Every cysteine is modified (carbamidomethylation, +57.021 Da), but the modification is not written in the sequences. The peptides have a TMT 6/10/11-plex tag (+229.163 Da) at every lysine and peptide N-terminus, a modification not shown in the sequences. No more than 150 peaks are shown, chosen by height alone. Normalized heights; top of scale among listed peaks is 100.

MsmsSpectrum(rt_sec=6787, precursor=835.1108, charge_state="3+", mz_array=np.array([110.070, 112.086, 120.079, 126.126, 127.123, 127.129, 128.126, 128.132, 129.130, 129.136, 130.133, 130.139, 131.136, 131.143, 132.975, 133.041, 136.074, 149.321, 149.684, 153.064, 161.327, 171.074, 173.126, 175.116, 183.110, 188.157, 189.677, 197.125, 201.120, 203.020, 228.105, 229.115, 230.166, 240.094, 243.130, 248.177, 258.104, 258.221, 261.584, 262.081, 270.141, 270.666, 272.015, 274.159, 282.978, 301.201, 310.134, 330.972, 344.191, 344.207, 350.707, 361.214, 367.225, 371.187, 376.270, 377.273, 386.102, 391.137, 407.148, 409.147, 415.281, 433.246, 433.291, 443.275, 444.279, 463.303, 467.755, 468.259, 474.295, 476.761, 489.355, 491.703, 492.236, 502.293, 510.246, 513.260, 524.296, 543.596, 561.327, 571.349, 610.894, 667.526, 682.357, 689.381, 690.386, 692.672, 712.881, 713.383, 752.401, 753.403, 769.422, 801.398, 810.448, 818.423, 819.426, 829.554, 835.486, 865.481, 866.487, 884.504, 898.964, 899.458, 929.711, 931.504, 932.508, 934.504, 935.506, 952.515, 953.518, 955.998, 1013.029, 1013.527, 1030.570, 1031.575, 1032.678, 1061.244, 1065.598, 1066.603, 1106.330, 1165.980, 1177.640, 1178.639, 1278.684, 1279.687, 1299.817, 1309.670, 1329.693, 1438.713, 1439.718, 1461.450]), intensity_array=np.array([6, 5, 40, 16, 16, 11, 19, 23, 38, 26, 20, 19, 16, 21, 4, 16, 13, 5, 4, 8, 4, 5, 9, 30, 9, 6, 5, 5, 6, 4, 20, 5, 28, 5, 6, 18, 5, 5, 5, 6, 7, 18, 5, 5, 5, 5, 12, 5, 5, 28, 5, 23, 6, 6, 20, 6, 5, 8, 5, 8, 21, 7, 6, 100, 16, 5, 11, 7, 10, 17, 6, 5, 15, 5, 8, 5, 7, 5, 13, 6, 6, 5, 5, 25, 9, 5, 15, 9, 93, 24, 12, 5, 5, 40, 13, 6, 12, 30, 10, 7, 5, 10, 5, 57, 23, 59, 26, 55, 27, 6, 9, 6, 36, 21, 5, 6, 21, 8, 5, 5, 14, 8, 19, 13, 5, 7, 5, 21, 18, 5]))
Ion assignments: 175.116 (y1 +R); 361.214 (y3 +SV); 474.295 (y4 +L); 561.327 (y5 +S); 689.381 (y6 +Q); 818.423 (y7 +E); 931.504 (y8 +L); 1030.570 (y9 +V); 1177.640 (y10 +F); 1278.684 (y11 +T); 1438.713 (y12 +C); 344.207 (b1 +N); 443.275 (b2 +V); 752.401 (b5 +PPD); 865.481 (b6 +L); 952.515 (b7 +S); 1065.598 (b8 +I); 344.191 (y3-NH3); 801.398 (y7-NH3); 934.504 (b7-H2O); 415.281 (a2); 173.126 (int LS-CO); 183.110 (int LS-H2O); 197.125 (int VP); 201.120 (int LS); 229.115 (int DL); 240.094 (int EQ-H2O); 243.130 (int LE); 258.104 (int EQ); 262.081 (int CT); 310.134 (int PPD); 371.187 (int LEQ); 391.137 (int CTF-H2O); 409.147 (int CTF); 510.246 (int PPDLS); 112.086 (R-NH3 immonium); 120.079 (F immonium); 133.041 (C(cam) immonium); 230.166 (tag ion); 126.126 (tag reporter); 127.123 (tag reporter); 127.129 (tag reporter); 128.126 (tag reporter); 128.132 (tag reporter); 129.130 (tag reporter); 129.136 (tag reporter); 130.133 (tag reporter); 130.139 (tag reporter); 131.136 (tag reporter); 131.143 (tag reporter); 444.279 (b2 M+1); 690.386 (y6 M+1); 753.403 (b5 M+1); 819.426 (y7 M+1); 866.487 (b6 M+1); 932.508 (y8 M+1); 935.506 (b7-H2O M+1); 953.518 (b7 M+1); 1031.575 (y9 M+1); 1066.603 (b8 M+1); 1178.639 (y10 M+1); 1279.687 (y11 M+1); 1439.718 (y12 M+1)
Candidate: NVPPDLSICTFVLEQSLSVR
Confidence: 99%
Not ruled out: none
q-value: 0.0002 | Protein: Ryanodine receptor 2 (Ryr2, E9Q401) | Location: 57-76 | Observed mass: 2502.311 Da | Residues the ladder does not order: P3-D5, S18-V19

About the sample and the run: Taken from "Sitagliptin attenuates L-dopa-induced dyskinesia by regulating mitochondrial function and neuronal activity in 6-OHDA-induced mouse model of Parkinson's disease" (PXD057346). organism=Mus musculus. Experimental condition: run type: fraction series; material: striatum; mixed conditions: vehicle + L-dopa and sitagliptin + L-dopa; fraction: fraction 11. Digestion protease: trypsin. Spectra were recorded on Orbitrap Exploris 240 using HCD fragmentation.